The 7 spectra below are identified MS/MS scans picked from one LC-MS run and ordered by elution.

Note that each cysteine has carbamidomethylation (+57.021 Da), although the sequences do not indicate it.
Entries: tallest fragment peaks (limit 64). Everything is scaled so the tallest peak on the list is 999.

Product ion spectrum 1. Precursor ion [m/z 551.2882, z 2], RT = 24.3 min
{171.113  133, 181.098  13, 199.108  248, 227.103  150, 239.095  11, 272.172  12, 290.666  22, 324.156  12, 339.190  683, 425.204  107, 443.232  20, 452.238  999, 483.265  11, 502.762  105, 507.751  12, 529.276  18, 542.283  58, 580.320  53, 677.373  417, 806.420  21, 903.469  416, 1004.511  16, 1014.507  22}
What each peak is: 171.113 a2, 181.098 b2-H2O, 199.108 b2, 227.103 int. PE, 272.172 y2, 290.666 y6++, 324.156 int. PEP, 339.190 y7++, 425.204 b4, 443.232 y9-H2O++, 452.238 y9++, 483.265 y5, 502.762 y10++, 542.283 p-H2O++, 580.320 y6, 677.373 y7, 806.420 y8, 903.469 y9, 1004.511 y10
Possible identities:
#1 PTPEPPGGPPR (confidence 0.99)

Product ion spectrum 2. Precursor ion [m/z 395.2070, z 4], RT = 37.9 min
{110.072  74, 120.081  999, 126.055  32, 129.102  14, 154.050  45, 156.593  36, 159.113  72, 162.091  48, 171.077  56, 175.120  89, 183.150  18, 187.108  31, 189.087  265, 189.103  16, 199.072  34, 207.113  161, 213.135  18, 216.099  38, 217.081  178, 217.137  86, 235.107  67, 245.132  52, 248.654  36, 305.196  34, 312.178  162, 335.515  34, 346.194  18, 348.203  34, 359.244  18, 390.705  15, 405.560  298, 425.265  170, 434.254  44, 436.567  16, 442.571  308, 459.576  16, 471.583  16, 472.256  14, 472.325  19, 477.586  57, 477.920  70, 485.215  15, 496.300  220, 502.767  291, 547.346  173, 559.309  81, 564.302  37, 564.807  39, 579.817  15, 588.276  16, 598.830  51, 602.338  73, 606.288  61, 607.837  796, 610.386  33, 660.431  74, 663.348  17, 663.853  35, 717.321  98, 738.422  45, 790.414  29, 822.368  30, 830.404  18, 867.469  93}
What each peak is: 110.072 Imm-H, 120.081 Imm-F, 156.593 y2++, 175.120 y1, 189.087 int. SQ[+0.9840]-CO, 199.072 int. SQ[+0.9840]-H2O, 207.113 a2, 213.135 y3++, 217.081 int. SQ[+0.9840], 235.107 b2, 248.654 y4++, 305.196 y5++, 312.178 y2, 335.515 y8+++, 348.203 int. PLH, 390.705 p-H2O++++, 405.560 y10+++, 425.265 y3, 477.586 y12+++, 477.920 y12+++ 13C, 485.215 b8++, 496.300 y4, 502.767 y8++, 559.309 y9++, 598.830 y10-H2O++, 606.288 int. PLHEE, 607.837 y10++, 663.348 y11-H2O++, 738.422 y6, 867.469 y7
Possible identities:
#1 FSQ[+0.9840]PLHEEIALHR (confidence 0.99)

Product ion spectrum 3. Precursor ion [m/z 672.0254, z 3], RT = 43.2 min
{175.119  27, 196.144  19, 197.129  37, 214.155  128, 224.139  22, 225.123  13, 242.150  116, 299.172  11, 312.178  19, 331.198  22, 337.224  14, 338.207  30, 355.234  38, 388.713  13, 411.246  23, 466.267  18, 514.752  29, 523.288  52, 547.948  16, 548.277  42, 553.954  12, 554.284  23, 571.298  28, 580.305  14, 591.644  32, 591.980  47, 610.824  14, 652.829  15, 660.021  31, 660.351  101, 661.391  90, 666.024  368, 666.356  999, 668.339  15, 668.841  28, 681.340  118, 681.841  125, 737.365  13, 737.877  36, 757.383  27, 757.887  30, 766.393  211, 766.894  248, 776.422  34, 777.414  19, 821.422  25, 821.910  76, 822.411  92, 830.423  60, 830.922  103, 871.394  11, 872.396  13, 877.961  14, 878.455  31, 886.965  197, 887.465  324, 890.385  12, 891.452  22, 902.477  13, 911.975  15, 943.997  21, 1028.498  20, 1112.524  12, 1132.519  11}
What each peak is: 175.119 y1, 214.155 a2, 224.139 b2-H2O, 225.123 b2-NH3, 242.150 b2, 299.172 int. LQG, 312.178 y2, 331.198 y5++, 337.224 b3-H2O, 338.207 b3-NH3, 355.234 b3, 388.713 y6++, 411.246 y3, 466.267 b4-NH3, 514.752 y8++, 523.288 b5-NH3, 553.954 y14+++, 554.284 y14+++ 13C, 571.298 y9++, 591.644 y15+++, 591.980 y15+++ 13C, 610.824 b11-H2O++, 652.829 y10++, 661.391 y5, 666.024 p-H2O+++, 666.356 p-NH3+++, 668.339 b12-H2O++, 681.340 y11++, 681.841 y11++ 13C, 737.365 b13-NH3++, 737.877 y12++, 757.383 y13-H2O++, 757.887 y13-NH3++, 766.393 y13++, 766.894 y13++ 13C, 776.422 y6, 821.422 y14-H2O++, 821.910 y14-NH3++, 822.411 y14-NH3++ 13C, 830.423 y14++, 830.922 y14++ 13C, 877.961 y15-H2O++, 878.455 y15-NH3++, 886.965 y15++, 887.465 y15++ 13C, 891.452 y7, 911.975 b16-NH3++, 1028.498 y8
Possible identities:
#1 QILQGLGYLHDN[+0.9840]HIVHR (confidence 0.99)

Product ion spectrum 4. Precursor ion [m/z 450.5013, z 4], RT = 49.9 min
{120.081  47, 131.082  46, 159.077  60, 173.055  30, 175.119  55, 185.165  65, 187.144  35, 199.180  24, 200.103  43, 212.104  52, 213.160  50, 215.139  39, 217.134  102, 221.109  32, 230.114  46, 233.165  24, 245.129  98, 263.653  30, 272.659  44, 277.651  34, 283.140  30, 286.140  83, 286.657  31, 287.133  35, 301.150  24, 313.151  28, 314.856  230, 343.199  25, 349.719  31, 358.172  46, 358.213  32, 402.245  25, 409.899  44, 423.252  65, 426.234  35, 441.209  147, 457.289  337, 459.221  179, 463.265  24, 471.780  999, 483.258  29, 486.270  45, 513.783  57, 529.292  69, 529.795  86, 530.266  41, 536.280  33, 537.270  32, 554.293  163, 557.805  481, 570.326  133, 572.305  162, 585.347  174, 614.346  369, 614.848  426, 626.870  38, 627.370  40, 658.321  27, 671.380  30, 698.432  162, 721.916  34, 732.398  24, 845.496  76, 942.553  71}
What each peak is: 120.081 Imm-F, 131.082 a2, 159.077 b2, 173.055 int. GD, 175.119 y1, 187.144 int. TL-CO, 200.103 int. AQ, 212.104 b3-H2O, 215.139 int. TL, 217.134 int. PF-CO, 230.114 b3, 245.129 int. PF, 283.140 int. QPG, 286.140 int. LGD, 287.133 int. SAQ, 301.150 int. AQT, 314.856 y8+++, 343.199 int. QTL, 349.719 y6++, 358.172 b4, 358.213 int. PFL, 409.899 y11+++, 423.252 y7++, 441.209 b5-H2O, 457.289 y4, 459.221 b5, 463.265 y8-NH3++, 471.780 y8++, 486.270 int. PFLQ, 529.292 y9++, 529.795 y9++ 13C, 554.293 b6-H2O, 557.805 y10++, 572.305 b6, 585.347 y5, 614.346 y11++, 614.848 y11++ 13C, 698.432 y6, 845.496 y7, 942.553 y8
Possible identities:
#1 ASAQTLLGDPFLQPGKR (confidence 0.99)

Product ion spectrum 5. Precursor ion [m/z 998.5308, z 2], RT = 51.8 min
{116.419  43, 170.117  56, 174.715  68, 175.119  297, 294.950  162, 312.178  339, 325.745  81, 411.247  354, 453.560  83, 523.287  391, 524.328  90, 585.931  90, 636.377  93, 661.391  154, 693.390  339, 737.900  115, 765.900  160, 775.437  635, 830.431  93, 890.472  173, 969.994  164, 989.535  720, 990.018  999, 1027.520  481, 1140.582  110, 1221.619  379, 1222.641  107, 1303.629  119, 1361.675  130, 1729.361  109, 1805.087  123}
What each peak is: 175.119 y1, 312.178 y2, 411.247 y3, 523.287 b5, 524.328 y4, 636.377 b6, 661.391 y5, 693.390 b7, 765.900 y13++, 775.437 y6, 890.472 y7, 989.535 p-H2O++, 990.018 p-NH3++, 1027.520 y8, 1140.582 y9, 1221.619 b11
Possible identities:
#1 [-17.0265]-QILQGLGYLHDNHIVHR (confidence 0.99)

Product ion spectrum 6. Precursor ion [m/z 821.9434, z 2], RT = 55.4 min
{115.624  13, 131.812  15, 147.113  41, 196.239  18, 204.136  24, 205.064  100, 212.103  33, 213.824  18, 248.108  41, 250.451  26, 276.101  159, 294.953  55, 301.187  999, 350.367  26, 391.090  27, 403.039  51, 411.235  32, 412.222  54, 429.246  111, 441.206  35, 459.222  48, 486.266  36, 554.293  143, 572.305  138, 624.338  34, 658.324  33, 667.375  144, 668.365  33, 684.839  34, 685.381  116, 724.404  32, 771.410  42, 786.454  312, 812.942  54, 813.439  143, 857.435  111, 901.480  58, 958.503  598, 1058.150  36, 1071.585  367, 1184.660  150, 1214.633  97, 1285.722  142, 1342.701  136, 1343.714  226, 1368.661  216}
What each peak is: 147.113 y1, 204.136 y2, 212.103 b3-H2O, 301.187 y3, 411.235 y4-H2O, 412.222 y4-NH3, 429.246 y4, 441.206 b5-H2O, 459.222 b5, 554.293 b6-H2O, 572.305 b6, 667.375 b7-H2O, 668.365 b7-NH3, 685.381 b7, 724.404 b8-H2O, 786.454 y7, 812.942 p-H2O++, 813.439 p-NH3++, 857.435 b9, 901.480 y8, 958.503 y9, 1071.585 y10, 1184.660 y11, 1214.633 b12, 1285.722 y12, 1342.701 b13
Possible identities:
#1 ASAQTLLGDPFLQPGK (confidence 0.99)

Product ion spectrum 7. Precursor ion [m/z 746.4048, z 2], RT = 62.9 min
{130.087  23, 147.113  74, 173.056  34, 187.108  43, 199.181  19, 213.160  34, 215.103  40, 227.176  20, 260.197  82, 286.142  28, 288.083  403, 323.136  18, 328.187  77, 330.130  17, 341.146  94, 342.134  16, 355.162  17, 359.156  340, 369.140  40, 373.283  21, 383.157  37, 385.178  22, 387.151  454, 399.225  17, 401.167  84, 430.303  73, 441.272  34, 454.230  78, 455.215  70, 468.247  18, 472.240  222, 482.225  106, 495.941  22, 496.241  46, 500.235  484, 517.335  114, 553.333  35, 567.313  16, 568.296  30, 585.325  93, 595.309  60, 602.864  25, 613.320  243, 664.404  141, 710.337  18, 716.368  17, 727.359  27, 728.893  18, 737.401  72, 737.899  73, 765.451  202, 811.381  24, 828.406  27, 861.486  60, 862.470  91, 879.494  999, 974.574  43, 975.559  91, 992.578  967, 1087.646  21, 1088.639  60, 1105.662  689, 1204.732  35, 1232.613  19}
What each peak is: 130.087 y1-NH3, 147.113 y1, 173.056 b2, 187.108 int. N[+0.9840]V-CO, 199.181 int. LI-CO, 213.160 int. VL, 215.103 int. N[+0.9840]V, 227.176 int. LI, 260.197 y2, 288.083 b3, 328.187 int. N[+0.9840]VL, 330.130 int. DN[+0.9840]V, 359.156 a4, 369.140 b4-H2O, 373.283 y3, 387.151 b4, 430.303 y4, 441.272 int. N[+0.9840]VLI, 472.240 a5, 482.225 b5-H2O, 500.235 b5, 517.335 y5, 553.333 y10++, 585.325 a6, 595.309 b6-H2O, 602.864 y11++, 613.320 b6, 664.404 y6, 710.337 b7-NH3, 727.359 b7, 737.401 p-H2O++, 737.899 p-NH3++, 765.451 y7, 811.381 b8-NH3, 828.406 b8, 861.486 y8-H2O, 862.470 y8-NH3, 879.494 y8, 974.574 y9-H2O, 975.559 y9-NH3, 992.578 y9, 1087.646 y10-H2O, 1088.639 y10-NH3, 1105.662 y10, 1204.732 y11, 1232.613 b12
Possible identities:
#1 GDN[+0.9840]VLINTFSGLLK (confidence 0.99)

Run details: The sample originates from Homo sapiens. Peptides were generated by digestion with trypsin. Fragmentation was done with HCD.